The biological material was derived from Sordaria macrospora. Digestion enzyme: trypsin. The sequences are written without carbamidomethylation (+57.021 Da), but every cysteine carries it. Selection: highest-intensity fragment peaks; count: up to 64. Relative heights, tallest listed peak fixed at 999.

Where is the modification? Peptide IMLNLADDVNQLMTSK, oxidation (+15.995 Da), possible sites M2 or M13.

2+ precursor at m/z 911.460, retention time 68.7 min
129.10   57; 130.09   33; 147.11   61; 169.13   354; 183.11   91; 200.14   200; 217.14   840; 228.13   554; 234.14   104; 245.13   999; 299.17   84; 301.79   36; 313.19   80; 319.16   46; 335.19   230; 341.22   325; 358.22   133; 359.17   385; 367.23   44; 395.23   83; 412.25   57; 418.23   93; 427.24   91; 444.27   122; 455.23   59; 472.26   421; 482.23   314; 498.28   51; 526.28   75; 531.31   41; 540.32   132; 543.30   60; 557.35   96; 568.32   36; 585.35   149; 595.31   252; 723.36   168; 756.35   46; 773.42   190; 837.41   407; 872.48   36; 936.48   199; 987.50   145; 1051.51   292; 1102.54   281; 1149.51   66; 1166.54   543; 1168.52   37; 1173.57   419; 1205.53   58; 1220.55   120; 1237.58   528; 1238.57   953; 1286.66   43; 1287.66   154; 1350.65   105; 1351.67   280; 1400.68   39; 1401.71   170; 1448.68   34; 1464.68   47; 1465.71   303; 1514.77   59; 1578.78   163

The assignment to M13 agrees with b2 at 245.13, y10 at 1166.54 and y11 at 1237.58, while the assignment to M2 does not. It sits on M13: IMLNLADDVNQLM(ox)TSK.

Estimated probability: 99%
Assignments:
129.10 y1-H2O
130.09 y1-NH3
147.11 y1
200.14 internal LN-CO
217.14 a2
228.13 internal LN
234.14 y2
245.13 b2
299.17 internal NLA
335.19 y3
341.22 internal LNL
358.22 b3
359.17 internal MLN
412.25 internal LNLA
418.23 y4-CH4SO
444.27 a4
455.23 b4-NH3
472.26 b4
482.23 y4
531.31 y5-CH4SO
557.35 a5
568.32 b5-NH3
585.35 b5
595.31 y5
723.36 y6
773.42 y7-CH4SO
837.41 y7
936.48 y8
1051.51 y9
1102.54 y10-CH4SO
1149.51 y10-NH3
1166.54 y10
1173.57 y11-CH4SO
1220.55 y11-NH3
1237.58 y11
1286.66 y12-CH4SO
1350.65 y12